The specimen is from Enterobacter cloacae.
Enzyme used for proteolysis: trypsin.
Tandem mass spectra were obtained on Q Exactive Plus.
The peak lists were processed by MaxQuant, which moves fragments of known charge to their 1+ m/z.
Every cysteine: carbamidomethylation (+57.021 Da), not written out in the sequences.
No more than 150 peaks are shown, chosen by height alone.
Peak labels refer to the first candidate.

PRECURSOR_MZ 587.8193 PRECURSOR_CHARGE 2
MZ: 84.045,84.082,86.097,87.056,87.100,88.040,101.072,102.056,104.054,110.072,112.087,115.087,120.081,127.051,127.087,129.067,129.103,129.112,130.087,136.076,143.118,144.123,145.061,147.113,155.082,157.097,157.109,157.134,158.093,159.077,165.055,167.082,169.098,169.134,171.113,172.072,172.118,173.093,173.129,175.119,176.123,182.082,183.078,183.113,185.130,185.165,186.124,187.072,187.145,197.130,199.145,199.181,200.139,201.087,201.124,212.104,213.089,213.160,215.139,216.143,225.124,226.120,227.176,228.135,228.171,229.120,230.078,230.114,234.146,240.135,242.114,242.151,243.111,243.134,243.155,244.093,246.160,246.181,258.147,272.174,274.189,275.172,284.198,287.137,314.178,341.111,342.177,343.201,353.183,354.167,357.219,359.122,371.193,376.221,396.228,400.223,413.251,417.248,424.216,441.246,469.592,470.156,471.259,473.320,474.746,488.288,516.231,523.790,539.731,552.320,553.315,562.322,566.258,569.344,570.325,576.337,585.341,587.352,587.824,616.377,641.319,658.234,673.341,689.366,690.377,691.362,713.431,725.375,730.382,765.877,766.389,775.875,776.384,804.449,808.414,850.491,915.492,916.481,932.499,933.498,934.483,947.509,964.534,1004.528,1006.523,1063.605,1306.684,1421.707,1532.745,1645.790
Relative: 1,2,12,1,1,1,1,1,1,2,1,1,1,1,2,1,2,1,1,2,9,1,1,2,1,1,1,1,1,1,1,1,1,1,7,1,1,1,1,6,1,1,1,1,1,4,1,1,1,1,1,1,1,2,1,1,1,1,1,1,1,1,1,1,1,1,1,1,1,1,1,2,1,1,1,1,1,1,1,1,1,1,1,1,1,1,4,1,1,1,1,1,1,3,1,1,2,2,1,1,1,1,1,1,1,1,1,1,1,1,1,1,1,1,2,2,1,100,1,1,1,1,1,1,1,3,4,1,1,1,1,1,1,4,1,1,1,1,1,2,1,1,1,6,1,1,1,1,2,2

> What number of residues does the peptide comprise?
A total of 11 residues.

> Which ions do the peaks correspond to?
immonium E-H2O (84.045); immonium K-NH3 (84.082); immonium L/I (86.097); immonium L/I isotope (87.100); immonium D (88.040); immonium Q (101.072); immonium E (102.056); y1-H2O (129.103); y1-NH3 (130.087); a2 (143.118); a2 isotope (144.123); y1 (147.113); b2 (171.113); b2 isotope (172.118); b3 (242.151); b3 isotope (243.155); y2-NH3 (258.147); y2 (275.172); a4 (343.201); b4-H2O (353.183); b4 (371.193); y3 (376.221); y5 (576.337); parent 2+ (587.824); y6 (691.362); y7 (804.449); y8 (933.498); y9 (1004.528)

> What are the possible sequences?
AVAELDSITQK (prob. 99%)

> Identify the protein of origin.
PAS domain S-box protein (EGK68_04645, A0A427KQW9), residues 466 to 476 (not unique: other genes encoding it, 12).